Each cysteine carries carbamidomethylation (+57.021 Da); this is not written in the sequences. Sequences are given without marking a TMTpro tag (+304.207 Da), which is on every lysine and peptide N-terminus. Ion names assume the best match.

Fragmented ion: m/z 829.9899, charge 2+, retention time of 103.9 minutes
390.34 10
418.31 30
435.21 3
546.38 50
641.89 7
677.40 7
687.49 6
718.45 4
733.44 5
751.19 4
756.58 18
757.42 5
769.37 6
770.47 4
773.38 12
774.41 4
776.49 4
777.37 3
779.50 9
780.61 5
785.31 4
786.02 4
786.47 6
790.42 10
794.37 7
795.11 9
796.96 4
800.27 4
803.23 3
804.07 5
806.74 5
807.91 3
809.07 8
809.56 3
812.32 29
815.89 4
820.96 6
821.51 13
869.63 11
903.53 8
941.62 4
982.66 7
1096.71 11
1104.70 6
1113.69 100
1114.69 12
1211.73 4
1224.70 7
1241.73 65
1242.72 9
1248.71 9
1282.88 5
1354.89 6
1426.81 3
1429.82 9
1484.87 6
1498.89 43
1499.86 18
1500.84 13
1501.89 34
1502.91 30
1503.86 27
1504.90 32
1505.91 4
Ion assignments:
677.40,y(5)
790.42,y(6) +L
903.53,y(7) +L
1113.69,y(9) +PL
1241.73,y(10) +Q
418.31,b(1) +L
546.38,b(2) +Q
756.58,b(4) +PL
869.63,b(5) +L
982.66,b(6) +L
1096.71,b(7) +N
1282.88,b(8) +W
1484.87,b(10) +MA
773.38,y(6)-NH3
1224.70,y(10)-NH3
390.34,a(1)
757.42,b(4) iso1
774.41,y(6)-NH3 iso1
1114.69,y(9) iso1
1242.72,y(10) iso1
Leading candidate: LQPLLLNWMAR (99%)
Modifications: only the fixed ones | Elemental formula: C71[13C]7H128N18[15N]2O17S | Theoretical neutral mass: 1657.9663 Da | Precursor error: -0.6 ppm | Share of listed intensity explained: 48% | Protein match: 5'-deoxynucleotidase (KY5_3241, A0A291Q990) | Organism: Streptomyces formicae | Precursor neutral mass: 1657.965 Da

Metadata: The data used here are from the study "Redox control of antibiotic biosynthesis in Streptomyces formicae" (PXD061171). Sample organism: Streptomyces formicae. Sample details: material: whole-cell biomass; medium: SFM agar; time: 5 days growth. Protein cleavage by trypsin. The spectra come from Orbitrap Eclipse, and fragmentation was by CID. Fragment tolerance: 0.5 m/z.